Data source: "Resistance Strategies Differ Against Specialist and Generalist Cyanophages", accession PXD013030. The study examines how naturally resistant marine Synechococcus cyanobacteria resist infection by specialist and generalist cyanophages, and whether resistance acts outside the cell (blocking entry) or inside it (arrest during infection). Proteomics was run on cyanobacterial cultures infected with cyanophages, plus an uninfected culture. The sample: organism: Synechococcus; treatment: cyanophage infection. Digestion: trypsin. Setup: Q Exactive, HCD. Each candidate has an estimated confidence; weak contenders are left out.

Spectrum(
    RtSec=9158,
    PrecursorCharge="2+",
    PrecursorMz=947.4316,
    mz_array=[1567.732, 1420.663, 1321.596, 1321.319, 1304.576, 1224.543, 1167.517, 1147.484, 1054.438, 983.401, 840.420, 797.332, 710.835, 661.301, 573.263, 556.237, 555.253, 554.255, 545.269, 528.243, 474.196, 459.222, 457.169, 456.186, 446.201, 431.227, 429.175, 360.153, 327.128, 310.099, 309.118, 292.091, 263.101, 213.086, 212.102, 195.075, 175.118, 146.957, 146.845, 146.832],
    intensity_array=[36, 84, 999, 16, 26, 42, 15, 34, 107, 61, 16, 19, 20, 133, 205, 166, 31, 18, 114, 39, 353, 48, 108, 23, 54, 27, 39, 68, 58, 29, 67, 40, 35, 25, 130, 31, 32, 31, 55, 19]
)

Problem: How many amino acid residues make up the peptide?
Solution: 17 residues long.

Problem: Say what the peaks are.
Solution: 175.118: y1, 195.075: b2-NH3, 212.102: b2, 213.086: int. PD, 263.101: int. DF, 309.118: b3-H2O, 310.099: b3-NH3, 327.128: b3, 360.153: int. PDF, 446.201: a4, 456.186: b4-H2O, 457.169: b4-NH3, 459.222: int. PDFV, 474.196: b4, 545.269: a5, 554.255: y4, 555.253: b5-H2O, 556.237: b5-NH3, 573.263: b5, 661.301: y12++, 710.835: y13++, 797.332: y6, 840.420: b8, 983.401: y8, 1054.438: y9, 1167.517: y10, 1224.543: y11, 1304.576: y12-NH3, 1321.596: y12, 1420.663: y13, 1567.732: y14

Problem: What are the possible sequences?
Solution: NPDFVPGIAGENETYDR
Confidence: almost certain